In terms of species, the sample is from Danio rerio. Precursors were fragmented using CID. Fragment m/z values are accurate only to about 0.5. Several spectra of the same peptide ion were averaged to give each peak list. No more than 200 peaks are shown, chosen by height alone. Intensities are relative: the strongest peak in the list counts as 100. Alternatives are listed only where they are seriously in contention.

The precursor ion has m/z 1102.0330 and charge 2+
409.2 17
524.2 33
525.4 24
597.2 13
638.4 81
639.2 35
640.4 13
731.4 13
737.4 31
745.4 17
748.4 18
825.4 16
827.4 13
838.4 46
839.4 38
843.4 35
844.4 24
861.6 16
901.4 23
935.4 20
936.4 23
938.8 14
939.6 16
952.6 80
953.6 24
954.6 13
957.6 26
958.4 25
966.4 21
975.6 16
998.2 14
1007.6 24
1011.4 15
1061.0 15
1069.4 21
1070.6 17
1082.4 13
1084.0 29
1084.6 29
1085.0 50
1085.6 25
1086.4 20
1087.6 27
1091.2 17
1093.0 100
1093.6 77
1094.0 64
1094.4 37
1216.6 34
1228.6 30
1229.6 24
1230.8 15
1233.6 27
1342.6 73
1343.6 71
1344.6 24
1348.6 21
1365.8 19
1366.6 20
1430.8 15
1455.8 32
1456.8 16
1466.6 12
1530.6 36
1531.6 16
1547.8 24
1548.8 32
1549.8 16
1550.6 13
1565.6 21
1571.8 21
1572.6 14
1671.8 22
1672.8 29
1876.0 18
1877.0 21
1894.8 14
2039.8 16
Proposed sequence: ATVLM(+15.99)TDINEFNTVNDVYK
Probability: 99%
Also possible: none
PTMs: oxidation on M5; Chemical formula: C96H151N23O34S; Calculated mass: 2202.0515 Da; Explained intensity: 50%; Stretches of unproven order: A1-V3, L4-M5, T6-D7, E10-F11, V17-K19
What each peak is: 409.2 [y3], 524.2 [y4], 638.4 [y5], 737.4 [y6], 748.4 [b7], 838.4 [y7], 843.4 [b8-18], 844.4 [b8-18 M+1], 861.6 [b8], 935.4 [y8-17], 952.6 [y8], 953.6 [y8 M+1], 957.6 [b9-18 or y16-18^2], 966.4 [y16^2], 975.6 [b9], 1087.6 [b10-17], 1093.0 [parent-18^2], 1228.6 [y10], 1229.6 [y10 M+1], 1233.6 [b11-18], 1342.6 [y11], 1343.6 [y11 M+1], 1348.6 [b12-17], 1365.8 [b12], 1455.8 [y12], 1456.8 [y12 M+1], 1466.6 [b13], 1547.8 [b14-18], 1565.6 [b14], 1671.8 [y14], 1876.0 [b17-18], 1877.0 [b17-18 M+1], 2039.8 [b18-17]